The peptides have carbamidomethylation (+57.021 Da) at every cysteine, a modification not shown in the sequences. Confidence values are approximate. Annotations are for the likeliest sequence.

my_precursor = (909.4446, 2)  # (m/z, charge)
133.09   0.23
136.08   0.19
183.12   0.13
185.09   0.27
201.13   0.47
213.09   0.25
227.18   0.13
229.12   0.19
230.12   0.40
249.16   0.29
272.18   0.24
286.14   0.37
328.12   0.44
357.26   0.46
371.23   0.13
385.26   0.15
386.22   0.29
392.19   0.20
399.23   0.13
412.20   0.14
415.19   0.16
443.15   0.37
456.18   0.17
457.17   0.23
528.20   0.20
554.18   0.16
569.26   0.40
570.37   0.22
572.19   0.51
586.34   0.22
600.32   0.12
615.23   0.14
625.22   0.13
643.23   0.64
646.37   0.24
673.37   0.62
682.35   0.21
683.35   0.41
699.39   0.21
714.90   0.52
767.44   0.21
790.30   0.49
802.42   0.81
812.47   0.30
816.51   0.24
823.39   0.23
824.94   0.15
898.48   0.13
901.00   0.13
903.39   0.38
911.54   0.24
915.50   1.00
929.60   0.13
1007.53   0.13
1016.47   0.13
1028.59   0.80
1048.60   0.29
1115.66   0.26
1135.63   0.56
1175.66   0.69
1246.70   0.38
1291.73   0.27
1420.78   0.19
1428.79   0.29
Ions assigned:
915.50: y8
802.42: y7
1028.59: y9
1175.66: y10
643.23: b6
673.37: y6
572.19: b5
790.30: b7
201.13: SI internal
328.12: b3
230.12: y2
903.39: b8
1246.70: y11
443.15: b4
386.22: y3
185.09: a2
213.09: b2
586.34: y5
528.20: PDDEA internal
554.18: b5-H2O
615.23: a6
227.18: LL internal
625.22: b6-H2O
183.12: SI-H2O internal
898.48: y8-NH3
1016.47: b9
Best match: DPDDEAFLLESSIRPN, 0.99
Modifications: none
Chemical formula: C78H120N20O30
Backbone bonds with an ion: 12 of 15
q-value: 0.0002
Neutral mass: 1816.875 Da
Another precursor seems to contribute: GIDIEGVSHVINAEIPR (2+, m/z 910.00): y2 272.18, b3 286.14, y3 385.26, b4 399.23, y6 699.39, y7 812.47, y8 911.54, b10 1007.53, y9 1048.60, y10 1135.63, y12 1291.73, y13 1420.78

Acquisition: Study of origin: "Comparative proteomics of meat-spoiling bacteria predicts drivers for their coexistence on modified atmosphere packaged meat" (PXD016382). Sample details: material: bacterial cells; medium: meat simulation medium; time: exponential growth phase. Proteolysis was carried out with trypsin. Spectra were recorded on Q Exactive HF-X using HCD fragmentation.